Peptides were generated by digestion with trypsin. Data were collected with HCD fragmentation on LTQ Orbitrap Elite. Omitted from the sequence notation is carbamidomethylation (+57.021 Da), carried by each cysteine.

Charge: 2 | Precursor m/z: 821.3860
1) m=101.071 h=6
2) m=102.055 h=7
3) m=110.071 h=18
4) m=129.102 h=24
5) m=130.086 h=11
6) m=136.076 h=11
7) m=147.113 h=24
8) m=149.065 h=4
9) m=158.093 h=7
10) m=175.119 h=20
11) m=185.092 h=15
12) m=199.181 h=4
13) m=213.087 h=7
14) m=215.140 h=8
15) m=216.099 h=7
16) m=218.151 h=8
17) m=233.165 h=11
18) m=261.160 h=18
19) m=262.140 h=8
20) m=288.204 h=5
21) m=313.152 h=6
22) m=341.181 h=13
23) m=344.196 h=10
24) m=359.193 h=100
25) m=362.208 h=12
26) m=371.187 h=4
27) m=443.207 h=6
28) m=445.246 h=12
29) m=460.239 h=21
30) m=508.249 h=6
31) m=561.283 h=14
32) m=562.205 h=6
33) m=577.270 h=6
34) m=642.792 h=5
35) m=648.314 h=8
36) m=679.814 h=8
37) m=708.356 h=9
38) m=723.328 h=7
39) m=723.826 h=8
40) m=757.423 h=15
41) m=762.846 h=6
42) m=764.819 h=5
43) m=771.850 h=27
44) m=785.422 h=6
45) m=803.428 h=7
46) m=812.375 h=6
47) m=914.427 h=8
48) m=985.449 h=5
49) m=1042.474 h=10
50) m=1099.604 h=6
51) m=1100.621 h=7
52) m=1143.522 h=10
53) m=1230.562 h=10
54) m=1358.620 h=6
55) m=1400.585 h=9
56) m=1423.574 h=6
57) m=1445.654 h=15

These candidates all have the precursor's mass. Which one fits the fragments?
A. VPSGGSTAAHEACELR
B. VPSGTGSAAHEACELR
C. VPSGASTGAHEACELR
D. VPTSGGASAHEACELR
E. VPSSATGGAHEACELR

Pick C, VPSGASTGAHEACELR.

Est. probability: 99%
Fragment assignments: immonium E at 102.055, immonium H at 110.071, y1-NH3 at 158.093, y1 at 175.119, internal SGA at 216.099, y2 at 288.204, internal PSGA at 313.152, b4 at 341.181, y4 at 577.270, y12-NH3(2+) at 642.792, y5 at 648.314, y13(2+) at 679.814, y14(2+) at 723.328, y14(2+) isotope at 723.826, y15-H2O(2+) at 762.846, y15(2+) at 771.850, p-H2O(2+) at 812.375, y7 at 914.427, y8 at 985.449, y9 at 1042.474, y10 at 1143.522, y11 at 1230.562, y13 at 1358.620, y14 at 1445.654